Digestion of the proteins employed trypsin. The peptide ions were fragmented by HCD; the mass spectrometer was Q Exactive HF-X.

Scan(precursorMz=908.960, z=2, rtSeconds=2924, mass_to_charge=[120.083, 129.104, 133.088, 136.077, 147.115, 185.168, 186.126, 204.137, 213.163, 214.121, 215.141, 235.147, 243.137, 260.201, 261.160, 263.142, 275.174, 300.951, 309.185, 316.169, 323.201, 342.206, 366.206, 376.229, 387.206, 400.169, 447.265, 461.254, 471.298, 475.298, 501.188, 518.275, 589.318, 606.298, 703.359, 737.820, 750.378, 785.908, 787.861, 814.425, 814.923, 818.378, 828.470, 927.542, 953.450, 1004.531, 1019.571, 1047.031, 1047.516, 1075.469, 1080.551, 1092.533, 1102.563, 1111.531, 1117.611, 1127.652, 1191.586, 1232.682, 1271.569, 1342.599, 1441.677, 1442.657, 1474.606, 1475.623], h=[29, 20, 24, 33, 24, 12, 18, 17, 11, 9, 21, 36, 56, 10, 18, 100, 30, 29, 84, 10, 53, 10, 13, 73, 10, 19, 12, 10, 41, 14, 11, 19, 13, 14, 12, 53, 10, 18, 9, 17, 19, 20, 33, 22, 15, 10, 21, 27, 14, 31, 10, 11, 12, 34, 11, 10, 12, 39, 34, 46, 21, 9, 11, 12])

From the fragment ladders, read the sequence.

Precursor (2+) at m/z 908.960: neutral mass 1815.905 Da.

y ions read from the C-terminal end; the starting point is water plus a proton (19.018):
y1 147.115: +128.097 = K
y2 204.137: +57.022 = G
y3 275.174: +71.037 = A
y4 461.254: +186.080 = W
y5 518.275: +57.021 = G
y6 589.318: +71.043 = A
y7 703.359: +114.041 = N
y9 953.450: +250.091 = maybe S + Y; order not shown
y11 1111.531: +158.081 = maybe A + S, or G + T; order not shown
y12 1271.569: +160.038 = C(+57.02)
y13 1342.599: +71.030 = A
y14 1441.677: +99.078 = V
From the last y ion up to MH+: 375.24 = residues left unassigned

b series | from N-terminus | start H+ (1.007):
b2 263.142: +262.135 = maybe V + Y; order not shown
b3 376.229: +113.087 = L/I
b4 475.298: +99.069 = V

What the steps support is (262.135 Da)LVAC(cam)(158.081 Da)(250.091 Da)NAGWAGK; they leave the rest open. Mass does not tell L from I, so L stands for either.

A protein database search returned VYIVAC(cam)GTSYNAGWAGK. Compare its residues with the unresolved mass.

- VY: calculated 262.132, observed 262.135
- GT: calculated 158.069, observed 158.081
- SY: calculated 250.095, observed 250.091
Total: 1815.861 Da calculated, 1815.905 Da from the precursor.

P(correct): 0.90
Fragment assignments: 263.14 -> b2; 376.23 -> b3; 1342.60 -> y13; 235.15 -> a2; 1271.57 -> y12; 1111.53 -> y11; 136.08 -> imm Y; 275.17 -> y3; 147.12 -> y1; 1441.68 -> y14; 129.10 -> y1-H2O; 518.28 -> y5; 186.13 -> y2-H2O; 204.14 -> y2; 953.45 -> y9; 475.30 -> b4; 589.32 -> y6; 703.36 -> y7; 447.27 -> int(YIVA); 461.25 -> y4